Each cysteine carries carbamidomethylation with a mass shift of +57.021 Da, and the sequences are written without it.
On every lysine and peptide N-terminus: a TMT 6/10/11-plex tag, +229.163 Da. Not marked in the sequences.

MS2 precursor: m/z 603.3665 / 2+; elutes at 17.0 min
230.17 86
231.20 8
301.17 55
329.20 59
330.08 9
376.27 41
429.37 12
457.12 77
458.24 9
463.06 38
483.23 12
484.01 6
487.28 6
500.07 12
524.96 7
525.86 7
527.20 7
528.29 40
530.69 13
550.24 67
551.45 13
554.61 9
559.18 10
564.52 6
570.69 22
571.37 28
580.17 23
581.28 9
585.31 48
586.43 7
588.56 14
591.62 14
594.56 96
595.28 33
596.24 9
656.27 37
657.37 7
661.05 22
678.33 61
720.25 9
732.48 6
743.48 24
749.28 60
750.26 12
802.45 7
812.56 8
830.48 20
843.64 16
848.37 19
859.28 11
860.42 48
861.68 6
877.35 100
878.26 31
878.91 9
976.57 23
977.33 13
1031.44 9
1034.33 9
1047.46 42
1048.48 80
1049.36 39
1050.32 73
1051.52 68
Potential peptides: {"VQAQSSK": "95%"}
Calculated monoisotopic mass: 1204.7181 Da | Matched intensity: 49% | Bond coverage: 6 of 6 | From protein: AarF domain-containing protein kinase 1 (Adck1, Q9D0L4) | Residues: 182-188 | Neutral mass: 1204.718 Da | Residues whose order the peaks leave open: none
Identified fragments:
* 376.27 = y1
* 463.06 = y2
* 550.24 = y3
* 678.33 = y4
* 749.28 = y5
* 877.35 = y6
* 329.20 = b1
* 457.12 = b2
* 528.29 = b3
* 656.27 = b4
* 743.48 = b5
* 830.48 = b6
* 732.48 = y5-17
* 301.17 = a1
* 429.37 = a2
* 500.07 = a3
* 802.45 = a6
* 594.56 = precursor-18^2+
* 458.24 = b2 isotope
* 657.37 = b4 isotope
* 750.26 = y5 isotope
* 878.26 = y6 isotope

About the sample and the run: The study's record names Homo sapiens and Mus musculus. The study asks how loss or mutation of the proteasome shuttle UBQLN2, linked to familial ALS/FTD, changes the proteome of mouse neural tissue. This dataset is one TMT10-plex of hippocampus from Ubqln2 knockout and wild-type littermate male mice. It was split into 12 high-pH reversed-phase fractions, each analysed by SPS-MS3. Protein digestion was performed with trypsin. Fragmentation: CID. Fragments were measured at unit resolution, so match them within 0.5 m/z.